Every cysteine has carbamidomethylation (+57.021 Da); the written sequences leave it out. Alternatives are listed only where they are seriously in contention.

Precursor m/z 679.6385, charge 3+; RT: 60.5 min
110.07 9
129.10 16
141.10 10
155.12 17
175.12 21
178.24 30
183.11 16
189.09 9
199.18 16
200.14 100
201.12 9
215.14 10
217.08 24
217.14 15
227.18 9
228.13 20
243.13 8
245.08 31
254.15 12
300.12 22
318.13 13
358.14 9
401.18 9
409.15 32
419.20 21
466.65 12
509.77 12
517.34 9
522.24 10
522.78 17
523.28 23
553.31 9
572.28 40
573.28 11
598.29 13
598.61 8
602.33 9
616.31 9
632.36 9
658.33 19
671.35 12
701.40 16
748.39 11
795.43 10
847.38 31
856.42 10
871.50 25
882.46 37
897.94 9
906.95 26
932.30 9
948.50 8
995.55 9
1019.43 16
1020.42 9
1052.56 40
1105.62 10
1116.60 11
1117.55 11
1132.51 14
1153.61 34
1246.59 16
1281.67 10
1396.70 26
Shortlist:
  DEVGSGAYDPHGIVQEAVR with a calcium ion in place of two protons (+37.947 Da); the site is not settled (prob. 0.40)
Fragment matches: y1 (175.12); y5 (602.33); y6 (701.40); y8 (871.50); y10 (1105.62); y10++ (553.31); y16++ (847.38); b2 (245.08); b9 (932.30); a2 (217.08); H immonium (110.07)

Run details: The material is from Moorella thermoacetica ATCC 39073. Sample details: strain: ATCC 39073. Peptides were produced with trypsin as the protease. The instrument was Orbitrap Fusion Lumos, and the fragmentation method was HCD.